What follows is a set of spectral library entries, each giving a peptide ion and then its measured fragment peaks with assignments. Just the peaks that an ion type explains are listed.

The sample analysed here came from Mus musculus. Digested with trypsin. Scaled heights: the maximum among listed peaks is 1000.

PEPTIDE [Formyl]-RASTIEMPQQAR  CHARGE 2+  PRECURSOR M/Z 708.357
101.071 : 375 imm Q
175.120 : 939 y1
185.103 : 348 b1
200.103 : 328 QA internal
226.117 : 290 PQ internal
599.324 : 663 y5
686.343 : 1000 b6
699.350 : 927 precursor-H2O 2+
730.366 : 797 y6
817.386 : 873 b7
859.406 : 673 y7
972.493 : 270 y8
1042.496 : 358 b9
1213.583 : 275 y11-H2O
1231.610 : 318 y11
1241.582 : 253 b11
Estimated confidence: 0.85